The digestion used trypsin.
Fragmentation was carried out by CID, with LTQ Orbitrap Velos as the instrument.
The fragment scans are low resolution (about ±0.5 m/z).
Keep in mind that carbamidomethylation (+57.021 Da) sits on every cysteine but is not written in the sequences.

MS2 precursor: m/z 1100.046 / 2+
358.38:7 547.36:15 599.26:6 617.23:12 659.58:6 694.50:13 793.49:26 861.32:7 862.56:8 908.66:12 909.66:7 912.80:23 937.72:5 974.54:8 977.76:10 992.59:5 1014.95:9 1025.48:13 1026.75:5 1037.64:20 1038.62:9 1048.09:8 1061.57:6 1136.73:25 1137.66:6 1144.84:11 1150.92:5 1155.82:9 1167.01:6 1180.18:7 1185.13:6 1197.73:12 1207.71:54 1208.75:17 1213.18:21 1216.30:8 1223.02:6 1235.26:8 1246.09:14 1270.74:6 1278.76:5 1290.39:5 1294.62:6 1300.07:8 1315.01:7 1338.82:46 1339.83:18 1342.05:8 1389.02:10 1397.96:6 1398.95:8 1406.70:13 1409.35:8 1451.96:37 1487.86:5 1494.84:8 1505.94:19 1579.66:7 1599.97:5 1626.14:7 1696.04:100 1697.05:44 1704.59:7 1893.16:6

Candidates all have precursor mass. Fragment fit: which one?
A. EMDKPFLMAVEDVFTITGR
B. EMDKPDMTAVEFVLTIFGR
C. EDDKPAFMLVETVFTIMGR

A = EMDKPFLMAVEDVFTITGR. Match counts for b and y ions: 15 for A, 3 for B and 2 for C.

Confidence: almost certain
Fragment assignments: 547.36 y5; 694.50 y6; 793.49 y7; 908.66 y8; 1037.64 y9; 1136.73 y10; 1207.71 y11; 1338.82 y12; 1451.96 y13; 1696.04 y15; 912.80 y16++; 992.59 b8; 1406.70 b12; 1505.94 b13; 1026.75 y18-H2O++; 358.38 b3-H2O; 974.54 b8-H2O; 1144.84 b10-H2O; 1487.86 b13-H2O; 909.66 y8 isotope; 1038.62 y9 isotope; 1137.66 y10 isotope; 1208.75 y11 isotope; 1339.83 y12 isotope; 1697.05 y15 isotope